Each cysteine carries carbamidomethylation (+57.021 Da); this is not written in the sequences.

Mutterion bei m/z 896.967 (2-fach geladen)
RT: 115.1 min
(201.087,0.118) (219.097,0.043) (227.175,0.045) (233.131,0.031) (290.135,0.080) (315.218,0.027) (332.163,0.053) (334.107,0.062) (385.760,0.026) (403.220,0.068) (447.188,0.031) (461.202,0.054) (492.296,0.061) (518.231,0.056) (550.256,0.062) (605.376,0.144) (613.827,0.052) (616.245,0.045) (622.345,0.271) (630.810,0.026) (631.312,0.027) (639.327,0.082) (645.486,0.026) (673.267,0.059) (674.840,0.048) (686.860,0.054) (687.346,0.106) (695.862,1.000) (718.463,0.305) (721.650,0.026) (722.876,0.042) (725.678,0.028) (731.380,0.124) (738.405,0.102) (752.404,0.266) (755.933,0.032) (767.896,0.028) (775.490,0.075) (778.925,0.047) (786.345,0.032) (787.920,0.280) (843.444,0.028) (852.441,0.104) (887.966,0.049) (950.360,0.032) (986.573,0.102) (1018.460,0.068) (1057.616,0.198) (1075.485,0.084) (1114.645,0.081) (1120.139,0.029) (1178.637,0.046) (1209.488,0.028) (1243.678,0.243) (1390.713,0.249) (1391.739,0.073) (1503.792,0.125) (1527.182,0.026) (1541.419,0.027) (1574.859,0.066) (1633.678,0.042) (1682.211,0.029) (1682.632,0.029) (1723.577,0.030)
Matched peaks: y2+ (219.097); y3+ (290.135); y4+ (403.220); y5+ (550.256); y10+ (1018.460); y11+ (1075.485); b2+ (227.175); b5+ (492.296); b6+ (605.376); b7+ (718.463); b8+ (775.490); b10+ (986.573); b11+ (1057.616); b12+ (1114.645); b13+ (1243.678); b13++ (622.345); b14+ (1390.713); b14++ (695.862); b15+ (1503.792); b15++ (752.404); b16+ (1574.859); b16++ (787.920); b17++ (852.441); y2-H2O+ (201.087); b13-NH3++ (613.827); b14-H2O++ (686.860); b14-NH3++ (687.346); b16-H2O++ (778.925); b17-H2O++ (843.444); precursor-H2O++ (887.966); internal M(+15.99)IA (332.163); internal GEM(+15.99) (334.107); internal GEM(+15.99)I (447.188)
Candidates:
* ILGAHIIGPNAGEM(+15.99)IAEA: very high
PTMs: oxidation on M14
Chemical formula: C78H129N21O25S
Calculated mass: 1791.9189 Da
Matched intensity: 78%
Protein: Dihydrolipoyl dehydrogenase, mitochondrial (LPD1, P09624)
Location: 441-458
Protein's organism: Saccharomyces cerevisiae

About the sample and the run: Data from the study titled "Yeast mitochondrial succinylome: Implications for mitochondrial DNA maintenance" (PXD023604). Sampled organism(s): Saccharomyces cerevisiae. Experimental condition: material: mitochondria (mitoplasts); genotype: wild type; extract: anti-succinyllysine enrichment. Protease for the digest: trypsin. Instrument and fragmentation method: LTQ Orbitrap Elite, HCD.